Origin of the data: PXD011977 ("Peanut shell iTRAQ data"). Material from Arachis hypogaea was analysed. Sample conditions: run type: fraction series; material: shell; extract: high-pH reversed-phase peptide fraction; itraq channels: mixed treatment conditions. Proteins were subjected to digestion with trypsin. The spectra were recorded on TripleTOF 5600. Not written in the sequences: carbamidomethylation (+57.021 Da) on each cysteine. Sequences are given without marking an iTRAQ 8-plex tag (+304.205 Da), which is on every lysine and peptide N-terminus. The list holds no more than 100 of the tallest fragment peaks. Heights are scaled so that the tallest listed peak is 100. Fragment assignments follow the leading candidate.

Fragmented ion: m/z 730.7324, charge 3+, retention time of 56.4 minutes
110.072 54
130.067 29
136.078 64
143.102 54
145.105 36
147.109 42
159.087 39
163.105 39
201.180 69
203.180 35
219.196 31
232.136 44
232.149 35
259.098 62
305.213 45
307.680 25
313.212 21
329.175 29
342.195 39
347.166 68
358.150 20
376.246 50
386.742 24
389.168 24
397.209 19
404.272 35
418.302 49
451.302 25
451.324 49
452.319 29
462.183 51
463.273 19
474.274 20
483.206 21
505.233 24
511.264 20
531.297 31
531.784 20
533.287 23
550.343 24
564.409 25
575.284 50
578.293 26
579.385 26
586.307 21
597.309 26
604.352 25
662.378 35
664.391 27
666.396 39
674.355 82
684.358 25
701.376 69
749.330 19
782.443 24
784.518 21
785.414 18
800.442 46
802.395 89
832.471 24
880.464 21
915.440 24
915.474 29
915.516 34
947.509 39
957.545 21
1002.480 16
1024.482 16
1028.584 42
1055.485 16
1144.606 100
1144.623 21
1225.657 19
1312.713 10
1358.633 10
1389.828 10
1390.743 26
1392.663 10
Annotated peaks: 232.136 = y2 +GR; 347.166 = y3 +D; 462.183 = y4 +D; 575.284 = y5 +L; 674.355 = y6 +V; 802.395 = y7 +Q; 915.474 = y8 +L; 1028.584 = y9 +L; 1390.743 = y12 +FNT; 376.246 = b1 +A; 307.680 = b3²⁺ +HT; 701.376 = b4 +S; 800.442 = b5 +V; 947.509 = b6 +F; 474.274 = b6²⁺; 531.297 = b7²⁺ +N; 1225.657 = y11-H2O; 342.195 = b4-H2O²⁺; 782.443 = b5-H2O; 1144.606 = b8-H2O; 110.072 = immonium H; 305.213 = tag ion
Rank 1: AHTSVFNTLLQVLDDGR (confidence 0.99)
Modified residues: only the fixed ones | Elemental formula: C89[13C]7H156N27[15N]O30 | Intensity explained: 40% | Backbone bonds with an ion: 14 of 16 | Residues whose order the peaks leave open: H2-T3, G16-R17